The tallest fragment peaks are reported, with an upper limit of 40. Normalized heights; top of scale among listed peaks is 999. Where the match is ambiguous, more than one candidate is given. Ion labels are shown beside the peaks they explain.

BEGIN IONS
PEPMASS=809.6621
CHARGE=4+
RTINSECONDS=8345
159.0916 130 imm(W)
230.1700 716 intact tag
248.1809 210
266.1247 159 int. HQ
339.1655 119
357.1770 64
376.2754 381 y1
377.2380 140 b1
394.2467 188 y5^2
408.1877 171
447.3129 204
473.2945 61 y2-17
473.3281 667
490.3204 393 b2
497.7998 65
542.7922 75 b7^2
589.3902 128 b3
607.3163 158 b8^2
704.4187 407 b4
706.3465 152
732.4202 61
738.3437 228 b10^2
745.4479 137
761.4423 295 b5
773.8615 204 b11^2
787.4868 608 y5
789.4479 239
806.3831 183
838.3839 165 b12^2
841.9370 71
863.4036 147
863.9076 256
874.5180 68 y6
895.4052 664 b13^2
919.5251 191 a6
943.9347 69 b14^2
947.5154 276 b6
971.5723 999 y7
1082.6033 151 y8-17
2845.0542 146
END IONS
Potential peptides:
- (+229.16)-FIVDGWHEM(+15.99)DAENPLHQPSPSLNK(+229.16) - 0.99
Modifications: a TMT 6/10/11-plex tag on the N-terminus, oxidation on M9 and a TMT 6/10/11-plex tag on K24
Calculated mass: 3234.6174 Da
Mass error: +0.6 ppm
Matched intensity: 70%
Cleavages seen: 17 of 23
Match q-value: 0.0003
Protein's organism: Homo sapiens
Neutral mass: 3234.619 Da
Residues the ladder does not order: M9-D10, L15-Q17, P20-N23

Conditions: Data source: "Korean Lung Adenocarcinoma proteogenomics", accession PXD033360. organism=Homo sapiens. Sample conditions: material: lung tissue; clinical group: never-smoker lung adenocarcinoma without EGFR or ALK alteration; extract: tryptic peptides, high-pH reversed-phase fraction, global proteome; fraction: 12. Digestion was done with trypsin. Fragment spectra were generated by HCD and measured on Q Exactive.